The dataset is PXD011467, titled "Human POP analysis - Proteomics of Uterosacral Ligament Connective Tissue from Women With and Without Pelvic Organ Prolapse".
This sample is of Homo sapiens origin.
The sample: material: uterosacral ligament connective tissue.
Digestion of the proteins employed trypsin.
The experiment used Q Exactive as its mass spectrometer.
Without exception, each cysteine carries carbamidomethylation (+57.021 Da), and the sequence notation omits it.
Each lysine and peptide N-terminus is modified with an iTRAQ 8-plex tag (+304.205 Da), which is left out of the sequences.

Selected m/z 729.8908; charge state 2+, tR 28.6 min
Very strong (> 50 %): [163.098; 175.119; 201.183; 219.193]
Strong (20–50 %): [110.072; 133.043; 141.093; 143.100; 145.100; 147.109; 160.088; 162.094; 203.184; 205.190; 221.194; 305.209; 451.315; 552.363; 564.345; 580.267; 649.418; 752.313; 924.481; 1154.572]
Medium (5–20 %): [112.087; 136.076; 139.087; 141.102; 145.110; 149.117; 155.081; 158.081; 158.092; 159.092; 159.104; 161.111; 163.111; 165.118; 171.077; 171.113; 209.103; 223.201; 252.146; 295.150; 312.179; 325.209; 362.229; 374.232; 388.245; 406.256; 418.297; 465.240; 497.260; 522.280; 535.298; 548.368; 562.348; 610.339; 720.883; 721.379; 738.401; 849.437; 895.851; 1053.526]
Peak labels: y1 +R (175.12), y2 +H (312.18), y4 +NA (497.26), y5 +L (610.34), y6 +Q (738.40), y7 +W (924.48), y8 +E (1053.53), b1 +T (406.26), b2 +E (535.30), b3 +W (721.38), b4 +Q (849.44), y1-17 (158.09), y2-17 (295.15), precursor-18(2+) (720.88), immonium H (110.07), immonium R-17 (112.09), immonium W (159.09)
Possible sequences:
  TEWQLNAHR | 99%
Modifications: only the fixed ones
Molecular formula: C57[13C]7H99N20[15N]O18
Calculated monoisotopic mass: 1457.7682 Da
Explained intensity: 21%
Backbone bonds with an ion: 7 of 8
Protein match: Collagen alpha-1(XII) chain (COL12A1, Q99715)
Observed mass: 1457.767 Da
Residues the ladder does not order: N6-A7